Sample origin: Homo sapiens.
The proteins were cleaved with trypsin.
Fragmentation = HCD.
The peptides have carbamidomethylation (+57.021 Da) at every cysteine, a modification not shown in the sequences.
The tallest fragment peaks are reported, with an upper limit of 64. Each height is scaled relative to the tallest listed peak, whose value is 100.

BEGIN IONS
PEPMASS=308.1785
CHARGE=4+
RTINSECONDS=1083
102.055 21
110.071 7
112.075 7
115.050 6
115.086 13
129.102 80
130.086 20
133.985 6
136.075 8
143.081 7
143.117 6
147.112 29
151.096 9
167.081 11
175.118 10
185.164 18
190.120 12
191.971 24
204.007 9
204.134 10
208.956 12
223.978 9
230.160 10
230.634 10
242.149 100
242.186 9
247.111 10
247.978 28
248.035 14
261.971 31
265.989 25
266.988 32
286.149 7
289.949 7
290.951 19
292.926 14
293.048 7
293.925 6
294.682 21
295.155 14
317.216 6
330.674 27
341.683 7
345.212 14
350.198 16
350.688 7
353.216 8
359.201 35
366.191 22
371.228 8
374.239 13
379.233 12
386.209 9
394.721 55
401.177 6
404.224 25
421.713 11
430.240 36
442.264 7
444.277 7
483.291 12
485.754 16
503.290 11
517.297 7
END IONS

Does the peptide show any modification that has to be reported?
The answer is no.

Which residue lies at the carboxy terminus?
The residue is lysine (K).

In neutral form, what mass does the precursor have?
A neutral mass of 1228.685 Da follows from (m/z − 1.00728) × 4.

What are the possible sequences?
KLEAAEERRK [99%]

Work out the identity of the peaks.
102.055 immonium E, 129.102 y1-H2O, 130.086 y1-NH3, 147.112 y1, 230.160 y3++, 242.186 b2, 294.682 y4++, 350.198 y5-H2O++, 350.688 y5-NH3++, 353.216 b3-H2O, 359.201 y5++, 371.228 b3, 386.209 y6-NH3++, 394.721 y6++, 430.240 y7++, 442.264 b4, 485.754 y8-H2O++

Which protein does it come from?
Stathmin-4 (STMN4, Q9H169), residues 97 to 106; it is shared, with other genes numbering 2.

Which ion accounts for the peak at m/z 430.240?
m/z 430.240 is due to y7++, that is, the last 7 residues (AAEERRK), charge 2+.

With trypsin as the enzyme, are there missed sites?
The number of missed sites is 3: after K1, R8 and R9.

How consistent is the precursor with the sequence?
The m/z should be 308.1795 in theory, so the error is -3.2 ppm.